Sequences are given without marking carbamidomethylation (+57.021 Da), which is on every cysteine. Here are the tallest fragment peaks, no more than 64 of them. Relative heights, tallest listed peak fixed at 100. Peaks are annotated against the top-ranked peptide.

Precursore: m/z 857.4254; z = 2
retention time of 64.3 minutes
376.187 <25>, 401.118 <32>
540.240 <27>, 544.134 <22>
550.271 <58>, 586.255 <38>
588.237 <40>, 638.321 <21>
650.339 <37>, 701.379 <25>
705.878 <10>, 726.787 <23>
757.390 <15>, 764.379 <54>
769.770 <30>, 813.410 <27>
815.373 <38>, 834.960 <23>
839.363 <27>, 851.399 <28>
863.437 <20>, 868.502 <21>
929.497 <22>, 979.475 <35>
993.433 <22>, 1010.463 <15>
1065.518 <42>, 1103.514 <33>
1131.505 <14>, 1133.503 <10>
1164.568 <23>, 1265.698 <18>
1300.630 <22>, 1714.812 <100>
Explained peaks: 764.379 [y8] | 863.437 [y9 +V] | 1065.518 [y11 +SD] | 1164.568 [y12 +V] | 550.271 [b5] | 851.399 [b8 +VSD]
Best hit: AALYMVSDVSDASGSIK, strong
Modified residues: none; Molecular formula: C73H120N18O27S; Intensity explained: 22%; Backbone bonds with an ion: 4 of 16; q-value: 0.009; Source protein: Scinderin like b (scinlb, A0A8C9YBH7); Measured neutral mass: 1712.836 Da; Order not fixed by the main ion series: A1-M5, S7-D8, S10-K17

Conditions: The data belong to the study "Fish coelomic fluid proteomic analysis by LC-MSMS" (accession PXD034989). Enzymatic digestion was performed using trypsin. Which instrument? timsTOF Pro.